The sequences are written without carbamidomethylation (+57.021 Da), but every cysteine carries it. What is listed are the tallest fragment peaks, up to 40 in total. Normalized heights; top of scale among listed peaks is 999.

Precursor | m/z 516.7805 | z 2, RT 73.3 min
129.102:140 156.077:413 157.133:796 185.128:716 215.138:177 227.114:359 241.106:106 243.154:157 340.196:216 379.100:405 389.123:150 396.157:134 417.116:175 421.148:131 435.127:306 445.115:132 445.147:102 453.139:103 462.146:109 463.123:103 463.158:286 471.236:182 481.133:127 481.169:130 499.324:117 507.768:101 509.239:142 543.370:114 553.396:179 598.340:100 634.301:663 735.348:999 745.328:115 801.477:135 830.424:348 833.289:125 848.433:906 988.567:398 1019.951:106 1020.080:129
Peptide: ALLTYMIAH
Chance of being right: 0.99
Mods: none; Elemental formula: C48H77N11O12S; Error: -0.9 ppm; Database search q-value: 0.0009; Protein match: Thymidylate synthase (TYMS, P04818); Location: 231-239; Order taken from the database: A1-L2
Fragment annotation: y1 (156.077); y2 (227.114); y3 (340.196); y4 (471.236); y5 (634.301); y6 (735.348); y7 (848.433); b2 (185.128); y7-H2O (830.424); a2 (157.133); internal LT (215.138); internal TYM (396.157); internal LTYM (509.239)

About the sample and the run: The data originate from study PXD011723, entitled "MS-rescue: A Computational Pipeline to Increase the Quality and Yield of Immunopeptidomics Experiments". The origin of the sample is Homo sapiens. The analysis was done without digesting the sample with a protease. Mass spectrometer: Orbitrap Fusion Lumos.